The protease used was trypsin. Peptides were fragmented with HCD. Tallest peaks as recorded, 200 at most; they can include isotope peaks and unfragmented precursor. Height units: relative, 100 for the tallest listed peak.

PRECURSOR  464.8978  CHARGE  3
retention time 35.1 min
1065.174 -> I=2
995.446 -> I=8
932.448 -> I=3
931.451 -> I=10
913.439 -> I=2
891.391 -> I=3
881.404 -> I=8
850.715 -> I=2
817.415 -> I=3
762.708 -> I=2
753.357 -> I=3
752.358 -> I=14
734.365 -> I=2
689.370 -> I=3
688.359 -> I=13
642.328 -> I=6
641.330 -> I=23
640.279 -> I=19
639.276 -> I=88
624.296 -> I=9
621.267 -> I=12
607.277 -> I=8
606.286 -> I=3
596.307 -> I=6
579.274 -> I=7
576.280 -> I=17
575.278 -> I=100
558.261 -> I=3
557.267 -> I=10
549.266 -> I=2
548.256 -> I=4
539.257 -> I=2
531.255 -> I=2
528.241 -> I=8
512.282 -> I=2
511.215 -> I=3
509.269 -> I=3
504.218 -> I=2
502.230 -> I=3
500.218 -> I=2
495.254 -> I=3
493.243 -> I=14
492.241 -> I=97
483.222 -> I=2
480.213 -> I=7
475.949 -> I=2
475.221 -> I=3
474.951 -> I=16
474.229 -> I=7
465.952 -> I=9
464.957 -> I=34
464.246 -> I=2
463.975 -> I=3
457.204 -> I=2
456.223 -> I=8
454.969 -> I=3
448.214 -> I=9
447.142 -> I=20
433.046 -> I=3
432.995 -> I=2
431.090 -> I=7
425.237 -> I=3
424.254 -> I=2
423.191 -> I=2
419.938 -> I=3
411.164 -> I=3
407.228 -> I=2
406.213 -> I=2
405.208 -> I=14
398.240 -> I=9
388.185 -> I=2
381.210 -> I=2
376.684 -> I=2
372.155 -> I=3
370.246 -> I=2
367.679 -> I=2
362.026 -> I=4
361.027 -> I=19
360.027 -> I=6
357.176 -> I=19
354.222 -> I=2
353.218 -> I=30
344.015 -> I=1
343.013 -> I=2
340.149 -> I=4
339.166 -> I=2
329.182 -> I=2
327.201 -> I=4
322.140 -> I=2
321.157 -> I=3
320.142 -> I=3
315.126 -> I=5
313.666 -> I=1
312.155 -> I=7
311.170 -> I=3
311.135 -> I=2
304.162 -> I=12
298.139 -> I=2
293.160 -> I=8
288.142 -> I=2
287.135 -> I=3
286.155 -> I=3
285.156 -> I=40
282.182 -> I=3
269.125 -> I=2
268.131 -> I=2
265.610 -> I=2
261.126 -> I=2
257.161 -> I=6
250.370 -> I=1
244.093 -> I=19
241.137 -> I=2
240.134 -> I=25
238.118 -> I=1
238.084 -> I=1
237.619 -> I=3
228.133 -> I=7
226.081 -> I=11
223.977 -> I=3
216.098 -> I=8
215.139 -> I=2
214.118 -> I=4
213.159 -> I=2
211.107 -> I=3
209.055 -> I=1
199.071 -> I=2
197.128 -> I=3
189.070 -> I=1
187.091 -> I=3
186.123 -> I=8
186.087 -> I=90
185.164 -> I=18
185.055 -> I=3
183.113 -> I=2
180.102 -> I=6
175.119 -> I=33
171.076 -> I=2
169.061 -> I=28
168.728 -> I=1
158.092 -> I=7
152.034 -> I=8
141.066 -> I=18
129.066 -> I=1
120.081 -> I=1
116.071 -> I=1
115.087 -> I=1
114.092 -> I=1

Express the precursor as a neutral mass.
Neutral mass: 1391.672 Da; formula: (m/z − 1.00728) × 3.

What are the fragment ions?
y1 at 175.119; y2 at 304.162; y3 at 405.208; y4 at 492.241; y5 at 639.276; y5^2+ at 320.142; y6 at 752.358; y6^2+ at 376.684; y7 at 881.404; y8 at 995.446; b2 at 186.087; b3 at 285.156; b4 at 398.240; b5 at 512.282; b6 at 641.330; y2-NH3 at 287.135; y3-NH3 at 388.185; y4-H2O at 474.229; y4-H2O^2+ at 237.619; y5-CH4SO at 575.278; y5-H2O at 621.267; y5-CH4SO^2+ at 288.142; y5-H2O^2+ at 311.135; y6-CH4SO at 688.359; y6-H2O^2+ at 367.679; y8-CH4SO at 931.451; b2-NH3 at 169.061; b3-NH3 at 268.131; b4-NH3 at 381.210; b5-NH3 at 495.254; b6-NH3 at 624.296; a2 at 158.092; a3 at 257.161; a4 at 370.246; int VI-CO at 185.164; int NV-CO at 186.123; int VI at 213.159; int NV at 214.118; int NE-CO at 216.098; int NE-H2O at 226.081; int IN at 228.133; int NE at 244.093; int IM(+15.99) at 261.126; int NVI at 327.201; int INE-H2O at 339.166; int INE at 357.176; b2 iso1 at 187.091; y4-H2O^2+ iso1 at 238.118; y3 iso1 at 406.213; y4 iso1 at 493.243; y5-CH4SO iso1 at 576.280; y5 iso1 at 640.279; b6 iso1 at 642.328; y6 iso1 at 753.357; y8-CH4SO iso1 at 932.448

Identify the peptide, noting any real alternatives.
* ANVINEIM(+15.99)STER | 0.99

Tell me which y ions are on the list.
y1, y2, y3, y4, y5, y6, y7 and y8.

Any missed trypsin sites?
None.